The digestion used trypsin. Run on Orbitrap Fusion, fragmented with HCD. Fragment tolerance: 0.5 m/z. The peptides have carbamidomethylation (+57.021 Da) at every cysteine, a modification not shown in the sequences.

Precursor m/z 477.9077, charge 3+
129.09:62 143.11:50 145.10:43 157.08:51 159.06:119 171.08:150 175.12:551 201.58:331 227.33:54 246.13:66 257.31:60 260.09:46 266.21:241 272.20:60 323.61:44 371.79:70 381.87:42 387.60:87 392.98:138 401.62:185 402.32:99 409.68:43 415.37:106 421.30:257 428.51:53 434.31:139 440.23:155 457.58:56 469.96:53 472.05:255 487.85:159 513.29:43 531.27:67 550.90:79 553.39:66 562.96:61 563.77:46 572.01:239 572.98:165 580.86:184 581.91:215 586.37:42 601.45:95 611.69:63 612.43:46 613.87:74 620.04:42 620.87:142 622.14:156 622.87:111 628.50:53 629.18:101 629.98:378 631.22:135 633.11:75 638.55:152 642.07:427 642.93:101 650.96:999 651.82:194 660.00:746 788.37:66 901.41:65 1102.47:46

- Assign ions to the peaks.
  650.96 (y11-H2O(2+)), 660.00 (y11(2+)), 175.12 (y1), 201.58 (y3(2+)), 421.30 (y10(3+)), 472.05 (precursor-H2O(3+)), 266.21 (y4(2+)), 401.62 (y6(2+)), 580.86 (y9(2+)), 487.85 (y8(2+)), 440.23 (b4-H2O or y11(3+)), 171.08 (b2), 159.06 (W immonium), 629.18 (b11(2+) or y5-NH3), 402.32 (y3), 387.60 (y9(3+)), 531.27 (y4), 901.41 (b8), 272.20 (b3), 143.11 (a2), 323.61 (y5(2+)), 513.29 (y4-H2O)

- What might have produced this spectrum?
  IGTWGDRDEARR
Confidence in the match: 0.99

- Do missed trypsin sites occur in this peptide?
  The enzyme failed to cut after R7 and R11, giving a count of 2.

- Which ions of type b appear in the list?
  b2, b3 and b8.

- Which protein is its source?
  Inorganic pyrophosphatase (ppa, A0A147ITS9, Sphingomonas sanguinis), residues 153 to 164.

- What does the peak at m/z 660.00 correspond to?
  At m/z 660.00 the ion is y11(2+), which denotes the last 11 residues (GTWGDRDEARR), charge 2+.